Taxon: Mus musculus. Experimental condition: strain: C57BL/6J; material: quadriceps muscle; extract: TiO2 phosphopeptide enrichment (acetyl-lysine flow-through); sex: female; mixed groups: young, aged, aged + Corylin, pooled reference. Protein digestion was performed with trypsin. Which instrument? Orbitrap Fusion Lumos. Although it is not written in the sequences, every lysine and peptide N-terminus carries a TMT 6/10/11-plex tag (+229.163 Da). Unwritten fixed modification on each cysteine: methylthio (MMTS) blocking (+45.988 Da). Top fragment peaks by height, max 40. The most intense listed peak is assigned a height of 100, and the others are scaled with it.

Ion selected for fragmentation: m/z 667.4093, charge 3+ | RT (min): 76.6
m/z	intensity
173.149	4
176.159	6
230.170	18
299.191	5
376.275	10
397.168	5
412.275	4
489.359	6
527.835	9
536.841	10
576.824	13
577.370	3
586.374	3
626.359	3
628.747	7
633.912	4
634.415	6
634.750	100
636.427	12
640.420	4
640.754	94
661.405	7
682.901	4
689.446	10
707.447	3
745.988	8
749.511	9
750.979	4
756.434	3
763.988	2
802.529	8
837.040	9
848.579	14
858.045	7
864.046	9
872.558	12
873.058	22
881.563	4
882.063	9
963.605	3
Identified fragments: 230.170 [intact tag] | 376.275 [y1] | 397.168 [b1] | 412.275 [b2-H3PO4] | 489.359 [y2] | 527.835 [b6-H3PO4^2+] | 576.824 [b6^2+] | 577.370 [b7-H3PO4^2+] | 626.359 [b7^2+] | 633.912 [b8-H3PO4^2+] | 634.750 [precursor-H3PO4^3+] | 636.427 [y3] | 661.405 [precursor-H2O^3+] | 682.901 [b8^2+] | 689.446 [y8^2+] | 707.447 [b9-H3PO4^2+] | 745.988 [y9^2+] | 749.511 [y4] | 756.434 [b9^2+] | 763.988 [b10-H3PO4^2+] | 802.529 [y10^2+] | 848.579 [y5] | 963.605 [y6]
Best hit: S(ph)LLGKDVLFLK
Estimated confidence: 99%
Lower-ranked matches: n/a
PTMs: phosphorylation on S1
Precursor mass error: -1.5 ppm
Source protein: Phosphoglycerate kinase 1 (Pgk1, P09411)
Protein positions: 87-97
Organism: Mus musculus
Neutral mass: 1999.206 Da
Order taken from the database: G4-K5